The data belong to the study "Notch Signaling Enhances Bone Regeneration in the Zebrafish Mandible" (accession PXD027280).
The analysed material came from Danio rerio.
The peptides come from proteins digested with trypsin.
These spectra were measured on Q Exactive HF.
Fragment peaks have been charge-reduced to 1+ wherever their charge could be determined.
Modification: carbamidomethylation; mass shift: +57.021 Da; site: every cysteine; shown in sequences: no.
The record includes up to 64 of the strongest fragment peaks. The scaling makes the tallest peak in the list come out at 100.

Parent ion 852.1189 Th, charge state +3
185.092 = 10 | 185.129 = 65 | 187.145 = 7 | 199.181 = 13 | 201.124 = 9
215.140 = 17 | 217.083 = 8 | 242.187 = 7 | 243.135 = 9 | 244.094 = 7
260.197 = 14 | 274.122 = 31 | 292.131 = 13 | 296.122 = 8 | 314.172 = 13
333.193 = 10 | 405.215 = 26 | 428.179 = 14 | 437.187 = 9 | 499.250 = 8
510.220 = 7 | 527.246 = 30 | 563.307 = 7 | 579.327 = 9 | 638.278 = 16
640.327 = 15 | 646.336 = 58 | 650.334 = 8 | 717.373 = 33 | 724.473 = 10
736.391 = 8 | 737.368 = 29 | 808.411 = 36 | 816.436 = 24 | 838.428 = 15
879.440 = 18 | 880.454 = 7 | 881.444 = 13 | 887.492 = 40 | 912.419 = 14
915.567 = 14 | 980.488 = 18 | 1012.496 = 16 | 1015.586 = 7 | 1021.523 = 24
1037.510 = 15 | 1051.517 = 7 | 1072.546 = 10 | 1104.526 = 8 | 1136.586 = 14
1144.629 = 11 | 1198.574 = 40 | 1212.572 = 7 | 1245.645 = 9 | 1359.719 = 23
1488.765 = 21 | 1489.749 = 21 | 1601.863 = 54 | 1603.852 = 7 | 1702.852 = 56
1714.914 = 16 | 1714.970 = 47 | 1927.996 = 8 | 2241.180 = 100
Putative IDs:
  ALEPSENVIIENTEQYTHLILK, 0.99
PTMs: none
Formula: C114H184N28O38
Monoisotopic mass: 2553.3326 Da
Precursor error: +0.9 ppm
Intensity explained: 33%
From protein: Titin isoform X1 (ttn.1, A0AC58GHJ4)
Species: Danio rerio
Residues the ladder does not order: A1-L2, S5-V8, N12-T13, Q15-Y16, T17-L19, L21-K22
Assigned peaks: 2241.180 is y19; 185.129 is b2; 1601.863 is y13; 527.246 is int(PSENV); 1359.719 is y11; 1488.765 is y12; 1714.914 is y14; 640.327 is int(PSENVI); 428.179 is int(PSEN); 260.197 is y2; 314.172 is b3; 1144.629 is y9; 1072.546 is y18²⁺; 724.473 is y6; 242.187 is y2-H2O; 187.145 is y3²⁺; 1015.586 is y8